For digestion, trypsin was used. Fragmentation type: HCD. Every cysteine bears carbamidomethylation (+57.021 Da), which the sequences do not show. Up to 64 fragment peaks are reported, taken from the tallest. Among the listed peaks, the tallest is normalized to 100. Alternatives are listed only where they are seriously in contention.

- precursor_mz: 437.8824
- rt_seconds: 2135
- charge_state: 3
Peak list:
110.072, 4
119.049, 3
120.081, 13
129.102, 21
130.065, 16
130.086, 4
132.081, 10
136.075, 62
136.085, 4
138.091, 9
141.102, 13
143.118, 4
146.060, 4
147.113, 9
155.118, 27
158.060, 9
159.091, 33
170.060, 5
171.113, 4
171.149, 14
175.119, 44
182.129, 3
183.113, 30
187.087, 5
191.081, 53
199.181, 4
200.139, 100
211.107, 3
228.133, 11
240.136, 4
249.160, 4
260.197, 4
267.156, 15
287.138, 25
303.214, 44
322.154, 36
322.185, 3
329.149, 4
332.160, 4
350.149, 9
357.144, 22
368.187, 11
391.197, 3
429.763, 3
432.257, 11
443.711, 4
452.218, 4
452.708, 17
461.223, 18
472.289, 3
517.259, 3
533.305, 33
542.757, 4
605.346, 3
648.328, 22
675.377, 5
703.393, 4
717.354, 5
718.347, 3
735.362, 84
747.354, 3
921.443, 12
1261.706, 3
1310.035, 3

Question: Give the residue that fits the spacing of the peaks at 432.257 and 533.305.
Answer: Here the gap is 101.048, a match for threonine (T) with its residue mass of 101.048.

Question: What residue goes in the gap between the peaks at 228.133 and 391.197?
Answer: The match is tyrosine (Y): gap 163.064, residue mass 163.063.

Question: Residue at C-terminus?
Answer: Arginine [R].

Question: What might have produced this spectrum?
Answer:
#1 NLYWSDTEKR [99%]

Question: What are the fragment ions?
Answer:
imm Y 136.075
imm W 159.091
y1 175.119
a2 200.139
b2-NH3 211.107
b2 228.133
y4^2+ 267.156
y2 303.214
YW-CO internal 322.154
YW internal 350.149
y6^2+ 368.187
b3 391.197
y3 432.257
y7-H2O^2+ 452.218
y7-NH3^2+ 452.708
y7^2+ 461.223
y4 533.305
y8^2+ 542.757
y5 648.328
y6-H2O 717.354
y6 735.362
y7 921.443

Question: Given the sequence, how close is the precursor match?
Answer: Taking 437.8824 as the calculated m/z, the error equals -0.1 ppm.

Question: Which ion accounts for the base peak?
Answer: m/z 200.139 represents a2, namely the first 2 residues (NL), charge 1+, minus CO.